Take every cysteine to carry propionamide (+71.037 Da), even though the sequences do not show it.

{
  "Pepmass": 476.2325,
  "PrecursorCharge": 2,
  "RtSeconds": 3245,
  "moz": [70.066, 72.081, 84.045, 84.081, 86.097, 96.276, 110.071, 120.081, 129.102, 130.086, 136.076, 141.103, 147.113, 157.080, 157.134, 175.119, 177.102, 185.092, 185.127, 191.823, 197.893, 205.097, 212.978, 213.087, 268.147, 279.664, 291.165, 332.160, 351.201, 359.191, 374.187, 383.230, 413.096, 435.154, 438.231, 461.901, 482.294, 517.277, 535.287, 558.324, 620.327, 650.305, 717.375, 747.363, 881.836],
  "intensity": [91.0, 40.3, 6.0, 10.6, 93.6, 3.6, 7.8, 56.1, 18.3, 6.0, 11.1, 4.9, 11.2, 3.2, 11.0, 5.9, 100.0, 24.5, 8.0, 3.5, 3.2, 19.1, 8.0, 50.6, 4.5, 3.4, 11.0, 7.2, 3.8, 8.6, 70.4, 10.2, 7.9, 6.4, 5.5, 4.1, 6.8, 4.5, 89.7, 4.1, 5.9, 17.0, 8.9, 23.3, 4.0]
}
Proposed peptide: GFPDPFSGK
Estimated confidence: 0.99
Modified residues: none; Chemical formula: C45H62N10O13; Mass error: +0.7 ppm; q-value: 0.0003; Residues whose order the peaks leave open: G1-F2, S7-G8
Ions assigned: [(70.07, "imm. P"), (84.08, "imm. K-NH3"), (120.08, "imm. F"), (129.10, "y1-H2O"), (130.09, "y1-NH3"), (147.11, "y1"), (177.10, "a2"), (185.09, "int PD-CO"), (205.10, "b2"), (213.09, "int PD"), (268.15, "y5++"), (291.17, "y3"), (332.16, "int PFS"), (374.19, "y7++"), (438.23, "y4"), (517.28, "y5-H2O"), (535.29, "y5"), (650.31, "y6"), (747.36, "y7")]

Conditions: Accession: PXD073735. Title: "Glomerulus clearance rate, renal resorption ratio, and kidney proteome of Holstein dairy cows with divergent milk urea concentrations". Taxon: Bos taurus. Enzyme used for proteolysis: trypsin. The spectra were recorded on Q Exactive HF.